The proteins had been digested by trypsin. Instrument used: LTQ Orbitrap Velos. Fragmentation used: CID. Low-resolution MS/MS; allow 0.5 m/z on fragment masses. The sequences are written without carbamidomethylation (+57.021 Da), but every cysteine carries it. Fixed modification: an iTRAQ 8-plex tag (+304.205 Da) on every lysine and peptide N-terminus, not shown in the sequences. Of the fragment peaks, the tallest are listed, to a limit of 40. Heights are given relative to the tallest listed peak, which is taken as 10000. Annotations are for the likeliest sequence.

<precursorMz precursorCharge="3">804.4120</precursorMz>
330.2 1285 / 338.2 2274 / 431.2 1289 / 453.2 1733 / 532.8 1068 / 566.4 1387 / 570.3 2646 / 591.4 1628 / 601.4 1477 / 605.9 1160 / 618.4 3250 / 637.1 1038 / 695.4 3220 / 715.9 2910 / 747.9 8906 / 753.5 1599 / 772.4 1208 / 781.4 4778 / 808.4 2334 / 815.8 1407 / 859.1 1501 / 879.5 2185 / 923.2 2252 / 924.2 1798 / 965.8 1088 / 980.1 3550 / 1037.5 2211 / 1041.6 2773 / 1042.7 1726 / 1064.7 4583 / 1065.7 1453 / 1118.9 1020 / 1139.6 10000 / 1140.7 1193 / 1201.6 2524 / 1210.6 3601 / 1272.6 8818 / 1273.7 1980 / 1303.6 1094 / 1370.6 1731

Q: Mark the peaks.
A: 338.2 [y2 +YR], 453.2 [y3 +D], 566.4 [y4 +L], 695.4 [y5 +E], 808.4 [y6 +L], 879.5 [y7 +A], 1139.6 [y9 +PY], 570.3 [y9^2+], 1210.6 [y10 +A], 605.9 [y10^2+], 1370.6 [y11 +C], 815.8 [y13^2+ +PY], 618.4 [b3 +TVL], 781.4 [b4 +Y], 1041.6 [b6 +PY], 1201.6 [b7 +C], 1272.6 [b8 +A], 637.1 [b8^2+], 859.1 [b12^2+], 980.1 [b14^2+ +EL], 1037.5 [b15^2+ +D], 1118.9 [b16^2+ +Y], 601.4 [b7^2+ or b3-NH3], 1042.7 [b6 iso1], 1140.7 [y9 iso1], 1273.7 [b8 iso1]

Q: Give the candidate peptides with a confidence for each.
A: TVLYPYCAPYALELDYR, probability 99%